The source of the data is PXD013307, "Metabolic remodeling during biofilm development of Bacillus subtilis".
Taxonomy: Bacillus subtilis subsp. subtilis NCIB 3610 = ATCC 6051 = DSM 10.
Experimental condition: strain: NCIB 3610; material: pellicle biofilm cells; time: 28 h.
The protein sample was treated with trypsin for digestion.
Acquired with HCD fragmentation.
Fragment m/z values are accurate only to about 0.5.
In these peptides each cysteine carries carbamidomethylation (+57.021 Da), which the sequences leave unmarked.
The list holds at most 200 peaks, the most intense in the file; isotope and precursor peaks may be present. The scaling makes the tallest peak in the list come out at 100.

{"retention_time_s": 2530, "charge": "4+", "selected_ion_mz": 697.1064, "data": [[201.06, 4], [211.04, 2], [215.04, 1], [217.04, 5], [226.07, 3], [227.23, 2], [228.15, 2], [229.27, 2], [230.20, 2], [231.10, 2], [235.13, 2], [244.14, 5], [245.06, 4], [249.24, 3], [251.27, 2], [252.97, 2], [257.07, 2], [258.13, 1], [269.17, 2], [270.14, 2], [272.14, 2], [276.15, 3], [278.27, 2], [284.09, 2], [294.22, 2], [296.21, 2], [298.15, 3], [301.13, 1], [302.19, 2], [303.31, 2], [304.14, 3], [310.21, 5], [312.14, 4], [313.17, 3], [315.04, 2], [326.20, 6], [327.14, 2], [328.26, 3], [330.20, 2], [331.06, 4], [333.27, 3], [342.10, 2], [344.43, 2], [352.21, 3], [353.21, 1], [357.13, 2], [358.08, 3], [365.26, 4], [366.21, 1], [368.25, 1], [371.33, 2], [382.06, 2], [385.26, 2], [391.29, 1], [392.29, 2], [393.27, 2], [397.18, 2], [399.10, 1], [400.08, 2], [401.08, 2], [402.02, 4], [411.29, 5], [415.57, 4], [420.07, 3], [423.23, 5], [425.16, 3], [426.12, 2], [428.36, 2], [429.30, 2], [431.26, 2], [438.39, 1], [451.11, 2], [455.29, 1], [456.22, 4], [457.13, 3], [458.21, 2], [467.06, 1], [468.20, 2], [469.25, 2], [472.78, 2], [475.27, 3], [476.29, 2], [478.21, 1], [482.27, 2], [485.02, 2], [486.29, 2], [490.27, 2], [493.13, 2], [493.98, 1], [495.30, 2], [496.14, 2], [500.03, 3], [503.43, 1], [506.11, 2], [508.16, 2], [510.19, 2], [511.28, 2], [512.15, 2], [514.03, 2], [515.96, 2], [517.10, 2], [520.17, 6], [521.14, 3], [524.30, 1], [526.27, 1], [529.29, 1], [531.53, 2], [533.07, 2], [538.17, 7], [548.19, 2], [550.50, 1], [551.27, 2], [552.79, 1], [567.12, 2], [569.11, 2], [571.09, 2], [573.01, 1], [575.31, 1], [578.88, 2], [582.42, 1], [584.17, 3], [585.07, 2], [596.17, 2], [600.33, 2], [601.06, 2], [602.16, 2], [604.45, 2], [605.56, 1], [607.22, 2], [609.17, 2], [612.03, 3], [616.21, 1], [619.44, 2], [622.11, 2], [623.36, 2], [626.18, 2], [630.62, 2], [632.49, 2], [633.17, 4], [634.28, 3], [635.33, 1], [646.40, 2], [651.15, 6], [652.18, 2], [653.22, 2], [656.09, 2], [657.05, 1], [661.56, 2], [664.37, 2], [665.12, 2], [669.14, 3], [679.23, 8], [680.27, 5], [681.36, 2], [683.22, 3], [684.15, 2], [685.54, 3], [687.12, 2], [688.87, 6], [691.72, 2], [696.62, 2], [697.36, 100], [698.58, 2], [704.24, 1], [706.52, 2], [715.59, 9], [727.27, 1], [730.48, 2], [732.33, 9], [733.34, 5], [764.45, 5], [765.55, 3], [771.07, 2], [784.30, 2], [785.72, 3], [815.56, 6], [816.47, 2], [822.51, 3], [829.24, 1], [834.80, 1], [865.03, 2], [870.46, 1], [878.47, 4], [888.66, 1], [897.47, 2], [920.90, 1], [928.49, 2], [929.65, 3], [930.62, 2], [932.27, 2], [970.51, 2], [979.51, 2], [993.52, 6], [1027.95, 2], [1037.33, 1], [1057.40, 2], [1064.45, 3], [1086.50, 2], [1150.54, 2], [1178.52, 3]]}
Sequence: FKDEIVPVEVTVTEIGEDHKPM(+15.99)EK
Confidence: firm
Chemical formula: C123H197N29O42S; Monoisotopic mass: 2784.3892 Da; Bond coverage: 8 of 23; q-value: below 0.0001; Protein match: 3-ketoacyl-CoA thiolase (fadA, O32177); Protein positions: 185-208; Organism: Bacillus subtilis; Measured neutral mass: 2784.396 Da; Residues whose order the peaks leave open: F1-I5, P7-V8, T11-V12, T13-I15, G16-P21, M22-K24
Marked peaks: 732.33 b6, 715.59 y12++, 815.56 y14++, 423.23 y3, 733.34 b6 isotope, 633.17 b5, 929.65 y16++, 685.54 y18+++, 1086.50 y9, 1057.40 b9, 865.03 y15++, 928.49 b8